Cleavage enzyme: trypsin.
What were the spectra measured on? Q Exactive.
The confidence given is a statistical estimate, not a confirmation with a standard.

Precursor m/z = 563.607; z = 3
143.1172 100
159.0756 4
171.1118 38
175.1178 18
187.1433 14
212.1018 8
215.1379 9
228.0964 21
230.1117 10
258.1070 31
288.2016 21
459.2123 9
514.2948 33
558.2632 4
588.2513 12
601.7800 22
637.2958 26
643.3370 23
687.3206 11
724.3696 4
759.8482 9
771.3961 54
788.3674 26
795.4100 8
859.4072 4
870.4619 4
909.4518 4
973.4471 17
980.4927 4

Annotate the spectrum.
143.12 a2, 159.08 int(SA), 171.11 b2, 175.12 y1, 230.11 y3^2+, 459.21 y3, 558.26 y10^2+, 588.25 y4, 601.78 y11^2+, 637.30 y12^2+, 687.32 y5, 724.37 y6-CH4SO, 759.85 y15^2+, 788.37 y6, 795.41 y7-CH4SO, 859.41 y7, 909.45 y8-CH4SO, 973.45 y8

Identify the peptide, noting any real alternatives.
#1 GLSSAASAANATVEHM[Oxidation]R | confident

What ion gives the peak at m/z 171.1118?
m/z 171.1118 is due to b2, that is, the first 2 residues (GL), charge 1+.

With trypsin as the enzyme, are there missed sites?
No missed cleavages.

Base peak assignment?
m/z 143.1172 is identified as a2, representing the first 2 residues (GL), charge 1+, minus CO.